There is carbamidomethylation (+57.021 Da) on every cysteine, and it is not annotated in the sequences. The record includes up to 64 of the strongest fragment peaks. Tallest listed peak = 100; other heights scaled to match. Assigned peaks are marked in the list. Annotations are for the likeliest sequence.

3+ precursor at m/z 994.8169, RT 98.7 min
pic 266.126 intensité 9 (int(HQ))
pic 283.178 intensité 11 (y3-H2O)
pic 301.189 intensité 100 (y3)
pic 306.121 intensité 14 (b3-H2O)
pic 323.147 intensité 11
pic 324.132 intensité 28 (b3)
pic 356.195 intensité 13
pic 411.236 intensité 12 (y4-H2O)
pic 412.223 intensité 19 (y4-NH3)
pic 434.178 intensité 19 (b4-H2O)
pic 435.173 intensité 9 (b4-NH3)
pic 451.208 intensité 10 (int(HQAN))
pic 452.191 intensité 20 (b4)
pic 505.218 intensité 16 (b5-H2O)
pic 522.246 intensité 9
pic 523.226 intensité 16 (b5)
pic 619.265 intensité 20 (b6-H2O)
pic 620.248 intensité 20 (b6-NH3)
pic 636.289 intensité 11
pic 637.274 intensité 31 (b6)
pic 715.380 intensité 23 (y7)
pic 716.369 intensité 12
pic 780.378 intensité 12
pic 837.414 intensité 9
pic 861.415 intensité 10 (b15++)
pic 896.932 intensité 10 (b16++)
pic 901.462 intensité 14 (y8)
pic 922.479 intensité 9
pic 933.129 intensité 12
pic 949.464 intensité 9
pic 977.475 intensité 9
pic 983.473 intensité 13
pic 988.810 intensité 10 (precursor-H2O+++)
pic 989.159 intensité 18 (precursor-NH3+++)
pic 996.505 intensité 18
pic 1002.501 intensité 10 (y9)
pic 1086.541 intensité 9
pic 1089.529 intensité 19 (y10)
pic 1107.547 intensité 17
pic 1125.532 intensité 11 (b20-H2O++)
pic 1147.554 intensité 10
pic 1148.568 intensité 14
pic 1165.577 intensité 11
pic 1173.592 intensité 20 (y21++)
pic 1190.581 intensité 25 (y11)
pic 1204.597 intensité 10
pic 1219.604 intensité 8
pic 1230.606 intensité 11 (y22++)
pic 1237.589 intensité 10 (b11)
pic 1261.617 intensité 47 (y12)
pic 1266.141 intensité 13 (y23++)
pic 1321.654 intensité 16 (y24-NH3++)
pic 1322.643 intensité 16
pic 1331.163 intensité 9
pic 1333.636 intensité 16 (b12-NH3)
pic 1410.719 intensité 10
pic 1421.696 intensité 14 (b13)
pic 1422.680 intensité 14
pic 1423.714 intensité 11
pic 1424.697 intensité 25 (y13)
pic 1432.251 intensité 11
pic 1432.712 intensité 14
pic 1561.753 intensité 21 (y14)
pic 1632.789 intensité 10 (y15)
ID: AN(deam)HQANPEFLNLAHYATSTWSAQQPGK [leaning, 80%]; or ANHQAN(deam)PEFLNLAHYATSTWSAQQPGK [doubtful, 10%]
The peaks do not settle the modification site.
Measured neutral mass: 2981.429 Da

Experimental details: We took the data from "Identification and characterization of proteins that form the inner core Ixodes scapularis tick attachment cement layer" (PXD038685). Species listed for the study: Ixodes scapularis and Oryctolagus cuniculus. Recorded for this sample: extract: urea protein extract, trypsin digest. Enzyme used for proteolysis: trypsin. The instrument in this experiment was Q Exactive HF.